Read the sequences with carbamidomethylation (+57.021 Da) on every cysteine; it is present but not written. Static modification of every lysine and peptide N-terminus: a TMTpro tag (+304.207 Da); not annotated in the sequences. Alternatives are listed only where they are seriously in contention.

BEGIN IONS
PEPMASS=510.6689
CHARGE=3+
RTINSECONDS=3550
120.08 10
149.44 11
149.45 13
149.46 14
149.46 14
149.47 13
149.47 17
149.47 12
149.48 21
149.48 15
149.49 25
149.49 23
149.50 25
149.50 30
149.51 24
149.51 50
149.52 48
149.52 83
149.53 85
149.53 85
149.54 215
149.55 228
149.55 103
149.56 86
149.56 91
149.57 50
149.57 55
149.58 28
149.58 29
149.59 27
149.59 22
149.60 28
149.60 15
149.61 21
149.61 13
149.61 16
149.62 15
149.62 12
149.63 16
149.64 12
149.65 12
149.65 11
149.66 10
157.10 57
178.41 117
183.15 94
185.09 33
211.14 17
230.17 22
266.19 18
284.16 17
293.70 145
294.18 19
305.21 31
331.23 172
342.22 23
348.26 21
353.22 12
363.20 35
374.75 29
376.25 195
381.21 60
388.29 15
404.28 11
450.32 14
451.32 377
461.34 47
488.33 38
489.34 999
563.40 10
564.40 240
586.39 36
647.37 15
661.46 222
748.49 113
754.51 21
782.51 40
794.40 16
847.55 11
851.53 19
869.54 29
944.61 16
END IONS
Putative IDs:
- ALPPVSPLK - 0.99
Modifications: only the fixed ones | Molecular formula: C60[13C]14H126N12[15N]4O17 | Theoretical neutral mass: 1528.9838 Da | Error: +0.7 ppm | Explained intensity: 57% | Taxon: Homo sapiens
Assignments: y1 = 451.32, y2 = 564.40, y3 = 661.46, y3(2+) = 331.23, y4 = 748.49, y4(2+) = 374.75, y5 = 847.55, y6 = 944.61, b1 = 376.25, b2 = 489.34, b3 = 586.39, b5 = 782.51, b6 = 869.54, b6-H2O = 851.53, a1 = 348.26, a2 = 461.34, a5 = 754.51, internal SP-CO = 157.10, internal LP-CO = 183.15, internal SP = 185.09, internal LP = 211.14, internal PVS = 284.16, internal PPV = 294.18, internal PPVS = 381.21, whole tag = 305.21

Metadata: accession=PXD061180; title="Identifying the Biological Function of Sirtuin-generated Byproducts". The biological source of the sample is Homo sapiens. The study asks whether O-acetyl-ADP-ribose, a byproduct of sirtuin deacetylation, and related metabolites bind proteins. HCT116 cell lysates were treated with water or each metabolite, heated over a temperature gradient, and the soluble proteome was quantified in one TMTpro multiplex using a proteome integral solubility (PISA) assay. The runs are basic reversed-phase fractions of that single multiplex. Sample details: strain: HCT116; material: cell lysate; extract: soluble fraction after 48-58 °C heat gradient; multiplexed treatments: water control, O-acetyl-ADP-ribose, ADP-ribose, nicotinamide, NAD, AMP (1 mM each). The protease here was trypsin. The mass spectrometer used was Orbitrap Fusion Lumos, with HCD as the fragmentation method.